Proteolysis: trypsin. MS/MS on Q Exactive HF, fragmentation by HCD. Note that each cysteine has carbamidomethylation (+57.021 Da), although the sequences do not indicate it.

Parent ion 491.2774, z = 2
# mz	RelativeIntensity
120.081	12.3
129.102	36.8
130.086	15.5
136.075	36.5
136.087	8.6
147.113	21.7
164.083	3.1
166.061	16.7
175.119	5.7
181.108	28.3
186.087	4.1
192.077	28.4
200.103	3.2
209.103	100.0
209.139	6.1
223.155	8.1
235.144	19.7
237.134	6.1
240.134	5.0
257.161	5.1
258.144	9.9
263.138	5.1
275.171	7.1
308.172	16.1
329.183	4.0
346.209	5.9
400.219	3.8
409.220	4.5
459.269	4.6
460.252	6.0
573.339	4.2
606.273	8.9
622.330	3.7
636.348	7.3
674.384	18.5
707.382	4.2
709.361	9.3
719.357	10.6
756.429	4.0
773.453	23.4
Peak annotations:
209.10	b2
129.10	y1-H2O
181.11	a2
773.45	y7
147.11	y1
674.38	y6
308.17	b3
130.09	y1-NH3
258.14	y2-NH3
636.35	b6
275.17	y2
209.14	HV-CO internal
237.13	HV internal
460.25	y4
346.21	y3
257.16	y2-H2O
409.22	b4
573.34	y5
707.38	b7
186.09	NA internal
329.18	y3-NH3
756.43	y7-NH3
400.22	TLNA internal
200.10	AQ internal
Best candidate: AHVTLNAQK
Assignment confidence: 99%
Alternatives: none
Monoisotopic mass: 980.5403 Da
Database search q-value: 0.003
From protein: Meprin A subunit (MEP1A, A0A8V0XT72)
Protein positions: 398-406
Measured neutral mass: 980.540 Da
Peptide ends: one end was not made by the enzyme
Stretches of unproven order: A1-H2